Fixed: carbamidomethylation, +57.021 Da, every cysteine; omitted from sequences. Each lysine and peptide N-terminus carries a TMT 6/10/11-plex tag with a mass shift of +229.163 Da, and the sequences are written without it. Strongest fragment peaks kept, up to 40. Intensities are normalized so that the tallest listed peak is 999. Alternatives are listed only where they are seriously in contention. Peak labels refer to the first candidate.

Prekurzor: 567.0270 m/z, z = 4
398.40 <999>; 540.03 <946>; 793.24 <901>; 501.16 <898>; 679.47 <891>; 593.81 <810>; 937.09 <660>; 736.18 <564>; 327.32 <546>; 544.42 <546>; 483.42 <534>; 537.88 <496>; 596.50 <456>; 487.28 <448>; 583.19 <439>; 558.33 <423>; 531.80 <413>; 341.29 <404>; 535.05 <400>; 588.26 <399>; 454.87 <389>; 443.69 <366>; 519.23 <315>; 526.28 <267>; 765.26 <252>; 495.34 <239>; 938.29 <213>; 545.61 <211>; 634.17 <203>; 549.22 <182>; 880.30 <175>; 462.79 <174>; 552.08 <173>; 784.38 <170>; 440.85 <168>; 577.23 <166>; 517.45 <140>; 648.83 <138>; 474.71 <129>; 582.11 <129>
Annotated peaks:
341.29,b4²⁺
398.40,b5²⁺
440.85,y7²⁺
454.87,b6²⁺
462.79,b11³⁺
483.42,b7²⁺
487.28,b2
519.23,y4
526.28,b3-H2O
537.88,y9²⁺
540.03,b8²⁺
583.19,b14³⁺
596.50,b9²⁺
634.17,y5
679.47,y12²⁺
736.18,y13²⁺
765.26,y6
793.24,y14²⁺
880.30,y7
Rank 1: QEGHNLGLLHGDMDQSER
How sure: 0.99
Competing matches: none found
Modified residues: only the fixed ones
Molecular formula: C90[13C]4H150N29[15N]O33S
Calculated monoisotopic mass: 2264.0807 Da
Bond coverage: 11 of 17
Protein: ATP-dependent RNA helicase DDX42 (DDX42, Q86XP3)
Location: 520-537
Organism: Homo sapiens
Measured neutral mass: 2264.079 Da
Order taken from the database: Q1-E2, G3-H4, H10-G11, Q15-R18

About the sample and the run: The specimen is from Homo sapiens. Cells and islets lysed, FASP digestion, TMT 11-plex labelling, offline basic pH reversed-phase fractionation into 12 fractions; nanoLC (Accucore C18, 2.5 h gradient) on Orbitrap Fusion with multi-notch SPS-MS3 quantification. Sample details: run type: fraction series; material: hiPSC-derived pancreatic endocrine cells and adult pancreatic islets (mixed in TMT pool); extract: basic pH reversed-phase peptide fraction. Digestion of the proteins employed trypsin. MS instrument: Orbitrap Fusion | fragmentation: CID. Expect fragment mass errors of up to 0.5 m/z.